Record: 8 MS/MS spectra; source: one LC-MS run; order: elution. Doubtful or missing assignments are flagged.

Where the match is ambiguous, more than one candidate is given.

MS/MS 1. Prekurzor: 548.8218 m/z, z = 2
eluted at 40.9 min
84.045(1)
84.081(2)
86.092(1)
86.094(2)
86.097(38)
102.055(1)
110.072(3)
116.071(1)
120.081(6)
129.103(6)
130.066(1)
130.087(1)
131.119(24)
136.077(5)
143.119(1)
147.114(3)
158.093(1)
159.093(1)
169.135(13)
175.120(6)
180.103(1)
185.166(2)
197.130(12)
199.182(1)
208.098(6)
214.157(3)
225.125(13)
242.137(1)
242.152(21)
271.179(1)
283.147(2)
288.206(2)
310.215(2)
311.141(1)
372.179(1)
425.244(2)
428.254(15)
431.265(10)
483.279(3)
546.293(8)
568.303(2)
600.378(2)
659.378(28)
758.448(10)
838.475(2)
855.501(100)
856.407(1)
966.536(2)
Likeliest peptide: LQPVIDE[Methyl]LR (confidence 90%)
Explained intensity: 79%
Protein: Proline--tRNA ligase (proS, A0A2M8M3A4)
Protein positions: 324-332
Observed mass: 1095.629 Da
Peak assignments:
84.045(1) imm(Q-NH3)
84.081(2) ?
86.092(1) ?
86.094(2) ?
86.097(38) imm(L/I)
102.055(1) ?
110.072(3) ?
116.071(1) ?
120.081(6) ?
129.103(6) ?
130.066(1) ?
130.087(1) ?
131.119(24) ?
136.077(5) ?
143.119(1) ?
147.114(3) ?
158.093(1) y1-NH3
159.093(1) ?
169.135(13) int(PV-CO)
175.120(6) y1
180.103(1) ?
185.166(2) ?
197.130(12) int(PV)
199.182(1) ?
208.098(6) ?
214.157(3) a2
225.125(13) b2-NH3
242.137(1) ?
242.152(21) b2
271.179(1) y2-NH3
283.147(2) ?
288.206(2) y2
310.215(2) int(PVI)
311.141(1) ?
372.179(1) int(IDE[Methyl])
425.244(2) int(PVID)
428.254(15) y7(2+)
431.265(10) y3
483.279(3) y8-H2O(2+)
546.293(8) y4
568.303(2) int(PVIDE[Methyl])
600.378(2) ?
659.378(28) y5
758.448(10) y6
838.475(2) y7-NH3
855.501(100) y7
856.407(1) ?
966.536(2) y8-NH3

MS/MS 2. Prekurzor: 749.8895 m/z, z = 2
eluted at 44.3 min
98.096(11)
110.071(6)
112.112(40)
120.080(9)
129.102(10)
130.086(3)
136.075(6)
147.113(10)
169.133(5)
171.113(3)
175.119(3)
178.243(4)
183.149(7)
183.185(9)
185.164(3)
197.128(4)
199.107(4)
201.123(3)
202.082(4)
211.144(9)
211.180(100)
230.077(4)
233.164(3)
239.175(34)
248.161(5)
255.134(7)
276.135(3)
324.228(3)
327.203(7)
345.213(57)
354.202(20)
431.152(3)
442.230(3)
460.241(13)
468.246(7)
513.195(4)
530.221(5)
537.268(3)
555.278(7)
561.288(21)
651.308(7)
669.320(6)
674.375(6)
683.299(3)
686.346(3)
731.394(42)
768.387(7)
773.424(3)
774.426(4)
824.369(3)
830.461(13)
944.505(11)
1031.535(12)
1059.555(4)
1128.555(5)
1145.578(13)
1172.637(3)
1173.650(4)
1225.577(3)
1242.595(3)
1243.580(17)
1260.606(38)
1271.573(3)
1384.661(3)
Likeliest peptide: [Delta:H(2)C(2)]-VLDNSNVGITDPTK (confidence 80%); else another sequence or form (confidence 20%)
Observed mass: 1497.764 Da
Peak assignments:
98.096(11) a1
110.071(6) ?
112.112(40) ?
120.080(9) ?
129.102(10) y1-H2O
130.086(3) y1-NH3
136.075(6) ?
147.113(10) y1
169.133(5) ?
171.113(3) int(GI)
175.119(3) ?
178.243(4) ?
183.149(7) ?
183.185(9) ?
185.164(3) ?
197.128(4) ?
199.107(4) int(PT)
201.123(3) ?
202.082(4) int(NS)
211.144(9) ?
211.180(100) a2
230.077(4) int(DN)
233.164(3) ?
239.175(34) b2
248.161(5) y2
255.134(7) ?
276.135(3) ?
324.228(3) ?
327.203(7) y3-H2O
345.213(57) y3
354.202(20) b3
431.152(3) int(DNSN)
442.230(3) y4-H2O
460.241(13) y4
468.246(7) b4
513.195(4) ?
530.221(5) ?
537.268(3) b5-H2O
555.278(7) b5
561.288(21) y5
651.308(7) b6-H2O
669.320(6) b6
674.375(6) y6
683.299(3) ?
686.346(3) ?
731.394(42) y7
768.387(7) b7
773.424(3) ?
774.426(4) ?
824.369(3) ?
830.461(13) y8
944.505(11) y9
1031.535(12) y10
1059.555(4) ?
1128.555(5) y11-NH3
1145.578(13) y11
1172.637(3) ?
1173.650(4) ?
1225.577(3) ?
1242.595(3) y12-H2O
1243.580(17) y12-NH3
1260.606(38) y12
1271.573(3) ?
1384.661(3) ?

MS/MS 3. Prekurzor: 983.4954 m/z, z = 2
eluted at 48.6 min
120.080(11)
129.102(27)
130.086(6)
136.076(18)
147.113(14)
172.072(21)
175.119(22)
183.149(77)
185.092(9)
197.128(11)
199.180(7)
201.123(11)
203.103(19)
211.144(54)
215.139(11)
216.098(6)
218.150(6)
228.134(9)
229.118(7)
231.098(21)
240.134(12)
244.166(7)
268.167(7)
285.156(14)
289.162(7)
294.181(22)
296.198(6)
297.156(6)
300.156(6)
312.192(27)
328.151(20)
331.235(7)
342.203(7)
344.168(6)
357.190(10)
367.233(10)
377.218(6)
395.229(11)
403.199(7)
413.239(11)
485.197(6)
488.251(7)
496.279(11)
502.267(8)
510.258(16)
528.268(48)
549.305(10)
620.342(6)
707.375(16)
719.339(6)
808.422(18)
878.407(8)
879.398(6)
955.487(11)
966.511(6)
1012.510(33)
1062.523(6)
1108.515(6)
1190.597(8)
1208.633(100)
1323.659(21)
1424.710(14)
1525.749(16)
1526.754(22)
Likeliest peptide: TEPITTDPVGFTSAW[Dioxidation]LAK (confidence 90%)
Explained intensity: 55%
Observed mass: 1964.976 Da
Peak assignments:
120.080(11) imm(F)
129.102(27) y1-H2O
130.086(6) y1-NH3
136.076(18) ?
147.113(14) y1
172.072(21) ?
175.119(22) ?
183.149(77) ?
185.092(9) ?
197.128(11) ?
199.180(7) ?
201.123(11) y2-NH3
203.103(19) a2
211.144(54) ?
215.139(11) ?
216.098(6) ?
218.150(6) y2
228.134(9) ?
229.118(7) ?
231.098(21) b2
240.134(12) ?
244.166(7) ?
268.167(7) ?
285.156(14) ?
289.162(7) ?
294.181(22) int(PIT-H2O)
296.198(6) ?
297.156(6) ?
300.156(6) a3
312.192(27) int(PIT)
328.151(20) b3
331.235(7) y3
342.203(7) ?
344.168(6) ?
357.190(10) ?
367.233(10) ?
377.218(6) ?
395.229(11) ?
403.199(7) int(AW[Dioxidation]L)
413.239(11) int(PITT)
485.197(6) ?
488.251(7) ?
496.279(11) ?
502.267(8) int(PVGFT)
510.258(16) ?
528.268(48) int(PITTD)
549.305(10) y4
620.342(6) y5
707.375(16) y6
719.339(6) ?
808.422(18) y7
878.407(8) ?
879.398(6) ?
955.487(11) y8
966.511(6) ?
1012.510(33) y9
1062.523(6) ?
1108.515(6) ?
1190.597(8) ?
1208.633(100) y11
1323.659(21) y12
1424.710(14) y13
1525.749(16) y14
1526.754(22) y14 isotope

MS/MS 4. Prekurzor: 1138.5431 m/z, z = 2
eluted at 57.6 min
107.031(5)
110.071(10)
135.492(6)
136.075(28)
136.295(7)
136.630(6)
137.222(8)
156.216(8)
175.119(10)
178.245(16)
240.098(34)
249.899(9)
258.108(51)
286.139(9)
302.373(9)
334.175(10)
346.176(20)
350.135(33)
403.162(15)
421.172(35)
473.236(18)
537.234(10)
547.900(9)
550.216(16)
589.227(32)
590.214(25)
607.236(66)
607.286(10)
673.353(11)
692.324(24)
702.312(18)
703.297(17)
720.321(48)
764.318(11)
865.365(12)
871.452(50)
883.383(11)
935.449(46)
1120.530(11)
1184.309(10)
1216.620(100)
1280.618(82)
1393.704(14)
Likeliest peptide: [Acetyl]-TNYEGLYIPFTPTSIM[Oxidation]DGAK (confidence 40%); else another sequence or form (confidence 60%)
Observed mass: 2275.072 Da
Peak assignments:
107.031(5) ?
110.071(10) ?
135.492(6) ?
136.075(28) imm(Y)
136.295(7) ?
136.630(6) ?
137.222(8) ?
156.216(8) ?
175.119(10) ?
178.245(16) ?
240.098(34) b2-H2O
249.899(9) ?
258.108(51) b2
286.139(9) int(PTS)
302.373(9) ?
334.175(10) int(GLY)
346.176(20) int(PFT)
350.135(33) int(YEG)
403.162(15) b3-H2O
421.172(35) b3
473.236(18) y5-CH4SO
537.234(10) y5
547.900(9) ?
550.216(16) b4
589.227(32) b5-H2O
590.214(25) b5-NH3
607.236(66) b5
607.286(10) ?
673.353(11) y7-CH4SO
692.324(24) a6
702.312(18) b6-H2O
703.297(17) b6-NH3
720.321(48) b6
764.318(11) ?
865.365(12) b7-H2O
871.452(50) y9-CH4SO
883.383(11) b7
935.449(46) y9
1120.530(11) ?
1184.309(10) ?
1216.620(100) y12-CH4SO
1280.618(82) y12
1393.704(14) y13

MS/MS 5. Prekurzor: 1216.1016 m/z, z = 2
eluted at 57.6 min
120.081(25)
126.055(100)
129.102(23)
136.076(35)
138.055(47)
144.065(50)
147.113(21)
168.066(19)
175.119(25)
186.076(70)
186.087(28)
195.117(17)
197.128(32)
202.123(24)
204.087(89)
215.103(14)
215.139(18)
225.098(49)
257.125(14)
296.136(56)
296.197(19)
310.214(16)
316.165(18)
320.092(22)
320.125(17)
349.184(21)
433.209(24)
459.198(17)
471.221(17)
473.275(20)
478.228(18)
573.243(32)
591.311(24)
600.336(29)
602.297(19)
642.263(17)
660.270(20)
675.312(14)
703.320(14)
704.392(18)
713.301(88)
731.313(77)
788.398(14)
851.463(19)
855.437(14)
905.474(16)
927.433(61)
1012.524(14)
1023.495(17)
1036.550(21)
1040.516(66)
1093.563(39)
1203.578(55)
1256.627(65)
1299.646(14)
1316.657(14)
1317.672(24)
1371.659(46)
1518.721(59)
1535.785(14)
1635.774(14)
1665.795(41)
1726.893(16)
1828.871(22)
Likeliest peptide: LTAKGMYFFDYGNAFLLESSR at M+1 (confidence 90%)
Explained intensity: 27%
Protein: Urocanate hydratase (hutU, A0A2A6EE48)
Protein positions: 387-407
Observed mass: 2430.189 Da (M+1 peak)
Peak assignments:
120.081(25) imm(F)
126.055(100) ?
129.102(23) ?
136.076(35) imm(Y)
138.055(47) ?
144.065(50) ?
147.113(21) ?
168.066(19) ?
175.119(25) y1
186.076(70) ?
186.087(28) ?
195.117(17) ?
197.128(32) b2-H2O
202.123(24) ?
204.087(89) ?
215.103(14) ?
215.139(18) b2
225.098(49) ?
257.125(14) ?
296.136(56) ?
296.197(19) ?
310.214(16) ?
316.165(18) ?
320.092(22) ?
320.125(17) ?
349.184(21) y3
433.209(24) ?
459.198(17) ?
471.221(17) ?
473.275(20) ?
478.228(18) y4
573.243(32) ?
591.311(24) y5
600.336(29) ?
602.297(19) ?
642.263(17) ?
660.270(20) ?
675.312(14) ?
703.320(14) ?
704.392(18) y6
713.301(88) ?
731.313(77) ?
788.398(14) ?
851.463(19) y7
855.437(14) ?
905.474(16) y8-NH3
927.433(61) ?
1012.524(14) ?
1023.495(17) ?
1036.550(21) y9
1040.516(66) ?
1093.563(39) y10
1203.578(55) ?
1256.627(65) y11
1299.646(14) ?
1316.657(14) ?
1317.672(24) ?
1371.659(46) y12
1518.721(59) y13
1535.785(14) ?
1635.774(14) ?
1665.795(41) y14
1726.893(16) ?
1828.871(22) y15

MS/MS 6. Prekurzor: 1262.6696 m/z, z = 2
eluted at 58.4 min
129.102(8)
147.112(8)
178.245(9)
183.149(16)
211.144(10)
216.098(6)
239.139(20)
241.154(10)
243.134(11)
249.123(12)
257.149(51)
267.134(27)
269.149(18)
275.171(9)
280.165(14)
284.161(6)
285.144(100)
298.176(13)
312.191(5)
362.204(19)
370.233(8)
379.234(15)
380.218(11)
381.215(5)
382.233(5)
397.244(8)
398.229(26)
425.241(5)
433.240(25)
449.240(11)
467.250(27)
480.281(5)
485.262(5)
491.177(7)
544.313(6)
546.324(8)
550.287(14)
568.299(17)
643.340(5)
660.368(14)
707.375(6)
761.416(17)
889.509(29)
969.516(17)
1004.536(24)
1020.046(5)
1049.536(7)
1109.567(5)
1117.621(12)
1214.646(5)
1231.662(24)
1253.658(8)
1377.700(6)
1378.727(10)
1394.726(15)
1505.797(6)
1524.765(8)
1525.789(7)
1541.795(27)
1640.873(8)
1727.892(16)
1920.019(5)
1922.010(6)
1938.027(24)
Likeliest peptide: NTRLTDIFKAAGGATDLAYIQGAR at M+1 (confidence 50%); else SQSYPIRVLANSLYNNVNKSQK at M+1 (confidence 15%); else another sequence or form (confidence 35%)
Another sequence also explains some of the peaks.
Observed mass: 2523.325 Da (M+1 peak)
Peak assignments (top candidate):
129.102(8) ?
147.112(8) ?
178.245(9) ?
183.149(16) ?
211.144(10) ?
216.098(6) b2
239.139(20) ?
241.154(10) ?
243.134(11) ?
249.123(12) ?
257.149(51) ?
267.134(27) ?
269.149(18) ?
275.171(9) ?
280.165(14) ?
284.161(6) ?
285.144(100) ?
298.176(13) ?
312.191(5) ?
362.204(19) ?
370.233(8) ?
379.234(15) ?
380.218(11) ?
381.215(5) ?
382.233(5) ?
397.244(8) ?
398.229(26) ?
425.241(5) ?
433.240(25) ?
449.240(11) ?
467.250(27) ?
480.281(5) ?
485.262(5) ?
491.177(7) ?
544.313(6) y5
546.324(8) ?
550.287(14) ?
568.299(17) ?
643.340(5) ?
660.368(14) ?
707.375(6) y6
761.416(17) ?
889.509(29) ?
969.516(17) y19(2+)
1004.536(24) ?
1020.046(5) y20(2+)
1049.536(7) ?
1109.567(5) ?
1117.621(12) ?
1214.646(5) b11-NH3
1231.662(24) b11
1253.658(8) precursor-NH3(2+)
1377.700(6) ?
1378.727(10) ?
1394.726(15) ?
1505.797(6) ?
1524.765(8) ?
1525.789(7) ?
1541.795(27) ?
1640.873(8) ?
1727.892(16) b17-H2O
1920.019(5) y19-H2O
1922.010(6) ?
1938.027(24) y19

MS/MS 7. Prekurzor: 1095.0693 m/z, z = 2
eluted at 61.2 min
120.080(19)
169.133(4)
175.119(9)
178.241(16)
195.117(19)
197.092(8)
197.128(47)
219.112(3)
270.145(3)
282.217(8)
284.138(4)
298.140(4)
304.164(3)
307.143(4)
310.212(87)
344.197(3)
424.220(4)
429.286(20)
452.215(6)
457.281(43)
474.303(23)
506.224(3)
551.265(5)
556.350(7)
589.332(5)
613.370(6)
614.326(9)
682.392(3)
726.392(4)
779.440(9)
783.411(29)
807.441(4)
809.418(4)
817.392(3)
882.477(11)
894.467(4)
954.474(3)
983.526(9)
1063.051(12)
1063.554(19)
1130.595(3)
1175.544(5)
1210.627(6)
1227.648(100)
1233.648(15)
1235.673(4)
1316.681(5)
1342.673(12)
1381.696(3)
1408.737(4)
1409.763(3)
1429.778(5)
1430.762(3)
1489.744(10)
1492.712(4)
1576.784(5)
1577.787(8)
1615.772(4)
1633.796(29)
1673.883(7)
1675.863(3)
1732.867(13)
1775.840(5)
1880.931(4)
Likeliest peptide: [Delta:H(2)C(2)]-IGLFVGSFDPFTVGHDSIVR (confidence 90%)
Explained intensity: 72%
Protein: Phosphopantetheine adenylyltransferase (coaD, A0AAD1BGD0)
Protein positions: 28-47
Observed mass: 2188.124 Da
Peak assignments:
120.080(19) imm(F)
169.133(4) a2
175.119(9) y1
178.241(16) ?
195.117(19) ?
197.092(8) ?
197.128(47) b2
219.112(3) ?
270.145(3) ?
282.217(8) a3
284.138(4) ?
298.140(4) ?
304.164(3) int(FVG)
307.143(4) ?
310.212(87) b3
344.197(3) ?
424.220(4) ?
429.286(20) a4
452.215(6) ?
457.281(43) b4
474.303(23) y4
506.224(3) ?
551.265(5) ?
556.350(7) b5
589.332(5) y5
613.370(6) b6
614.326(9) y11(2+)
682.392(3) b7-H2O
726.392(4) y6
779.440(9) ?
783.411(29) y7
807.441(4) ?
809.418(4) ?
817.392(3) ?
882.477(11) y8
894.467(4) ?
954.474(3) ?
983.526(9) y9
1063.051(12) ?
1063.554(19) ?
1130.595(3) y10
1175.544(5) ?
1210.627(6) y11-NH3
1227.648(100) y11
1233.648(15) ?
1235.673(4) ?
1316.681(5) ?
1342.673(12) y12
1381.696(3) ?
1408.737(4) ?
1409.763(3) ?
1429.778(5) ?
1430.762(3) ?
1489.744(10) y13
1492.712(4) ?
1576.784(5) y14
1577.787(8) y14 isotope
1615.772(4) y15-H2O
1633.796(29) y15
1673.883(7) ?
1675.863(3) ?
1732.867(13) y16
1775.840(5) ?
1880.931(4) ?

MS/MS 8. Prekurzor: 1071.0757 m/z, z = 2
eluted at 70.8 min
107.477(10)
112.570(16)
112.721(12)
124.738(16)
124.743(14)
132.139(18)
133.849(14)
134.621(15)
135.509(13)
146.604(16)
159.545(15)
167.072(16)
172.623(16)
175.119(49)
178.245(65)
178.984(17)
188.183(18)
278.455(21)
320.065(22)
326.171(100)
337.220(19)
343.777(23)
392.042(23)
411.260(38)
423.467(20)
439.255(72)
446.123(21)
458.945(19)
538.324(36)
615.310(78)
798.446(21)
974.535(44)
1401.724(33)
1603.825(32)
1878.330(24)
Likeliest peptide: [Delta:H(2)C(2)]-IADLVTTGAALDFVIPDIDR (confidence 40%); else another sequence or form (confidence 60%)
Observed mass: 2140.137 Da
Peak assignments:
107.477(10) ?
112.570(16) ?
112.721(12) ?
124.738(16) ?
124.743(14) ?
132.139(18) ?
133.849(14) ?
134.621(15) ?
135.509(13) ?
146.604(16) ?
159.545(15) ?
167.072(16) ?
172.623(16) ?
175.119(49) y1
178.245(65) ?
178.984(17) ?
188.183(18) ?
278.455(21) ?
320.065(22) ?
326.171(100) b3
337.220(19) ?
343.777(23) ?
392.042(23) ?
411.260(38) a4
423.467(20) ?
439.255(72) b4
446.123(21) ?
458.945(19) ?
538.324(36) b5
615.310(78) y5
798.446(21) ?
974.535(44) y8
1401.724(33) y13
1603.825(32) y15
1878.330(24) ?

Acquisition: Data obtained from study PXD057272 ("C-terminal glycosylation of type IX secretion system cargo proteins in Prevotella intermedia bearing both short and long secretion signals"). The biological material was derived from Prevotella intermedia ATCC 25611 = DSM 20706. The sample: strain: ATCC 25611; medium: brain-heart infusion and tryptic soy broth with hemin, vitamin K and cysteine; time: 24 h growth. Protease: trypsin. Acquisition was done on Orbitrap Fusion Lumos.